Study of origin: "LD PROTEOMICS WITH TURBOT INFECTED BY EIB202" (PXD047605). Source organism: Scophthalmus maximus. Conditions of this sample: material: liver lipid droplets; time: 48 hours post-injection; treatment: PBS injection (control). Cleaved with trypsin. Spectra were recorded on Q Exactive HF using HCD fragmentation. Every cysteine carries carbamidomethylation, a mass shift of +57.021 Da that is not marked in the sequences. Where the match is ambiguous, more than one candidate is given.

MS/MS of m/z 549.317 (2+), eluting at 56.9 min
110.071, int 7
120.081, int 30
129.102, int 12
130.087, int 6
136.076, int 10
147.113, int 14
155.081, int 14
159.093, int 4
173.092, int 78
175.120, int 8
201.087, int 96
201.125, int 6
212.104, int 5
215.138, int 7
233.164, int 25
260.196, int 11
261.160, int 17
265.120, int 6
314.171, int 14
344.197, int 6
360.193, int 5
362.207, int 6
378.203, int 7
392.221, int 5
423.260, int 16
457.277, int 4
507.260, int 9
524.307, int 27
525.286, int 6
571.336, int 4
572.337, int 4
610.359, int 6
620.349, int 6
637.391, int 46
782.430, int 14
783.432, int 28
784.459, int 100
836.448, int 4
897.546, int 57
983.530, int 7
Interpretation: AEIFLTYLK
Reliability: near certain, 99%
Theoretical neutral mass: 1096.6168 Da; Precursor neutral mass: 1096.619 Da
Fragment matches:
- 120.081: immonium F
- 129.102: y1-H2O
- 130.087: y1-NH3
- 136.076: immonium Y
- 147.113: y1
- 173.092: a2
- 201.087: b2
- 215.138: int LT
- 233.164: int IF-CO
- 260.196: y2
- 261.160: int IF
- 265.120: int TY
- 314.171: b3
- 344.197: int FLT-H2O
- 360.193: int LTY-H2O
- 362.207: int FLT
- 378.203: int LTY
- 423.260: y3
- 524.307: y4
- 637.391: y5
- 784.459: y6
- 897.546: y7